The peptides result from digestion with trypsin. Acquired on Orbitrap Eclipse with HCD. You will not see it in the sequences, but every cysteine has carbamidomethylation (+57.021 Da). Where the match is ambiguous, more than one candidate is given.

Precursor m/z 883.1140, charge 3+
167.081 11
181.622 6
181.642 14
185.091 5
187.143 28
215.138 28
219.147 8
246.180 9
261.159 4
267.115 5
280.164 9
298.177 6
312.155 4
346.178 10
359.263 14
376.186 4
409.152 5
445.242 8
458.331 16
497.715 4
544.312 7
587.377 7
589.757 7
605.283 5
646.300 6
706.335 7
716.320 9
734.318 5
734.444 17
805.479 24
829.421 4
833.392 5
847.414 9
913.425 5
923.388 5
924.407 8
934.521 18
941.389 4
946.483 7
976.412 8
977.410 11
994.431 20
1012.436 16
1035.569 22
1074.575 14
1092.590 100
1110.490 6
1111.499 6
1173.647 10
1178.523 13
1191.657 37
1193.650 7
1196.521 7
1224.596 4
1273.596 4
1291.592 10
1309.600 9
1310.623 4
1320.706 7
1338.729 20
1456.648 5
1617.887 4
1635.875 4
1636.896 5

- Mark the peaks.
  - int PS-H2O, 167.081
- int PS, 185.091
- a2, 187.143
- b2, 215.138
- y2, 246.180
- int LF, 261.159
- int PSL-H2O, 280.164
- int PSL, 298.177
- b3, 346.178
- y3, 359.263
- int FEV, 376.186
- int MYN, 409.152
- int PSLF, 445.242
- y4, 458.331
- int PSLFV, 544.312
- y5, 587.377
- y6, 734.444
- y7, 805.479
- b9-H2O, 923.388
- y8, 934.521
- b10-H2O, 994.431
- b10, 1012.436
- y9, 1035.569
- y10-H2O, 1074.575
- y10, 1092.590
- y11-H2O, 1173.647
- y11, 1191.657
- b12, 1196.521
- b13-H2O, 1291.592
- b13, 1309.600
- y12-H2O, 1320.706
- y12, 1338.729
- y15-H2O, 1617.887

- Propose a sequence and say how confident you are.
  1) TIMYNSSGSAPSLFVGTEAFEVLVK	0.99

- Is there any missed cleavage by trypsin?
  There are none.

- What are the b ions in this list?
  b2, b3, b10, b12 and b13.

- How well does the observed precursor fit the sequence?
  m/z (calc) = 883.1156; error = -1.9 ppm.